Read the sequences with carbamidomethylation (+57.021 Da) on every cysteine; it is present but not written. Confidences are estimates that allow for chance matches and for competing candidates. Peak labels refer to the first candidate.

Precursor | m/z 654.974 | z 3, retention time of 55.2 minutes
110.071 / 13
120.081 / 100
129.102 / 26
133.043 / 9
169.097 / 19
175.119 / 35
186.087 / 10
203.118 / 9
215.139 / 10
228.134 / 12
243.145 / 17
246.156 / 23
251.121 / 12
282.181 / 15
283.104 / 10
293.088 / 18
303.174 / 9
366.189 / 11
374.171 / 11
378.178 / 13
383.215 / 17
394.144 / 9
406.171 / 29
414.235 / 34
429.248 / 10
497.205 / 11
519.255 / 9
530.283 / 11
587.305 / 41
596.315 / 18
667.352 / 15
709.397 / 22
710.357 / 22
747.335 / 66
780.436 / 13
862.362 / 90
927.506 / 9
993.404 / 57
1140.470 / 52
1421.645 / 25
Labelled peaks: 175.119 is y(1), 246.156 is y(2), 383.215 is y(3), 530.283 is y(4), 587.305 is y(5), 747.335 is y(6), 374.171 is y(6)++, 862.362 is y(7), 993.404 is y(8), 497.205 is y(8)++, 1140.470 is y(9), 1421.645 is y(12), 710.357 is b(7), 366.189 is y(3)-NH3, 283.104 is b(3)-NH3, 169.097 is int(PA), 186.087 is int(GQ), 243.145 is int(NK), 282.181 is int(PAI), 394.144 is int(FMD), 429.248 is int(PAIF), 110.071 is imm(H), 120.081 is imm(F), 133.043 is imm(C(cam))
Best candidate: [+43.0058]-AGQNKPAIFMDCGFHAR
Confidence: confident, 99%
Mods: carbamylation on the N-terminus
Share of listed intensity explained: 73%
From protein: Carboxypeptidase B (CPB1, P15086)
Location: 162-178
Observed mass: 1961.900 Da
Order taken from the database: A1-K5, P6-A7

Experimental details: Material from Homo sapiens was analysed. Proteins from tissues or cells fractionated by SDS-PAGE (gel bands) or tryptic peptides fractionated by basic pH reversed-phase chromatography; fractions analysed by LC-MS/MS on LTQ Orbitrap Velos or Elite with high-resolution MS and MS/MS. The sample: clinical group: histologically normal; time: adult; material: pancreas; extract: basic reversed-phase peptide fractionation; method: basic reversed-phase fractionation, LTQ Orbitrap Elite; fraction: 17. Digestion was done with trypsin. Fragmentation type: HCD.